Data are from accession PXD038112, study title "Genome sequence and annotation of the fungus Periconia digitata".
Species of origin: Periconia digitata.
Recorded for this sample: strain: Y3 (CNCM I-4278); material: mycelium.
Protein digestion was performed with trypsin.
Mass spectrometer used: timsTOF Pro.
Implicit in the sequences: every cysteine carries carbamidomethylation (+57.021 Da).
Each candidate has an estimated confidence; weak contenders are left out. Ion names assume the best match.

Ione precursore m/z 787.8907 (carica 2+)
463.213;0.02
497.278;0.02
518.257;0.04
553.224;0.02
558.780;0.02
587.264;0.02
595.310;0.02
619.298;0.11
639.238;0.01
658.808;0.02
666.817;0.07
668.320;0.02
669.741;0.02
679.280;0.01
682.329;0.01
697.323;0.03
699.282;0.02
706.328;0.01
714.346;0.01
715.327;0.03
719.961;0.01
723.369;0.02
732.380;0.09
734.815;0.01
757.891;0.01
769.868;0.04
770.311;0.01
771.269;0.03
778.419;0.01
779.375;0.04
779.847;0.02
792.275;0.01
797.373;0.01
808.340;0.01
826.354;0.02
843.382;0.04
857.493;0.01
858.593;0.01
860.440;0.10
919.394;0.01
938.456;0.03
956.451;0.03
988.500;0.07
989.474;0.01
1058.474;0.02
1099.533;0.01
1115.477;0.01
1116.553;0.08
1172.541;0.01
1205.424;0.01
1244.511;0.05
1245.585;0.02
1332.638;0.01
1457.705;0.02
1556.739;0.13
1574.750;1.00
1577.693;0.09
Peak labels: {"y(4)": 518.257, "y(5) +T": 619.298, "y(6) +I": 732.380, "y(7) +Q": 860.440, "y(8) +Q": 988.500, "y(9) +Q": 1116.553, "y(9) 2+": 558.780, "y(10) +E": 1245.585, "y(11) +S": 1332.638, "y(11) 2+": 666.817, "y(12) 2+ +L": 723.369, "b(5)": 587.264, "b(6) +Q": 715.327, "b(7) +Q": 843.382, "b(8) +I": 956.451, "b(10) +TD": 1172.541, "y(9)-NH3": 1099.533, "y(12)-H2O 2+": 714.346, "b(6)-H2O": 697.323, "b(7)-NH3": 826.354, "b(8)-H2O": 938.456, "precursor-NH3 2+": 779.375, "precursor": 1574.750}
Interpretation: ELSEQQQITDEVR, strong
Mods: none; Precursor mass error: +5.4 ppm; Matched intensity: 72%; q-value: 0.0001; Source protein: GIT Spa2 homology (SHD) domain-containing protein (PDIGIT_LOCUS7736, A0A9W4XVK8); Species: Periconia digitata